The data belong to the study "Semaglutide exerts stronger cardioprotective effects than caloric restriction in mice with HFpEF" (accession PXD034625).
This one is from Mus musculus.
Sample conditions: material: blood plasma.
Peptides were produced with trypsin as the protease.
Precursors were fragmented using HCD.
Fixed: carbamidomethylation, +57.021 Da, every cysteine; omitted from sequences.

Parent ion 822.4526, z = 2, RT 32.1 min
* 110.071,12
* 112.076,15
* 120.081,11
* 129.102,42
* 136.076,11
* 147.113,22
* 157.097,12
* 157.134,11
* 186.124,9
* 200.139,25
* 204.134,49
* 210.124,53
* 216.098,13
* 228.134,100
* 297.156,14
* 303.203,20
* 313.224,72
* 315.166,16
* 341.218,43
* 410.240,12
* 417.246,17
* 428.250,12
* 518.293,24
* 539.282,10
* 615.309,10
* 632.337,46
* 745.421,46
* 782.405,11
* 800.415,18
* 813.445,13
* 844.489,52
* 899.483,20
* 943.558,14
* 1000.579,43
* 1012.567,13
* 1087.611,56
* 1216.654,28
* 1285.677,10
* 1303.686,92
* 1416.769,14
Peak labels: {"y1-H2O": 129.10, "y1": 147.11, "int(GV)": 157.10, "y2-H2O": 186.12, "int(IN-CO)": 200.14, "y2": 204.13, "int(NT)": 216.10, "int(IN)": 228.13, "int(TNV-H2O)": 297.16, "y3": 303.20, "int(TNV)": 315.17, "y4": 417.25, "int(VINT)": 428.25, "y5": 518.29, "y6-NH3": 615.31, "y6": 632.34, "y7": 745.42, "precursor-H2O^2": 813.45, "y8": 844.49, "y9": 943.56, "y10": 1000.58, "y11": 1087.61, "y12": 1216.65, "y13-H2O": 1285.68, "y13": 1303.69, "y14": 1416.77}
Top hit: RAISESGVVINTNVGK
Match probability: 90%
Alternative assignments: none
Mods: none
Calculated mass: 1642.9002 Da
Precursor mass error: -5.8 ppm
Matched intensity: 72%
Cleavages seen: 14 of 15
Observed mass: 1642.891 Da
Termini: one end was not made by the enzyme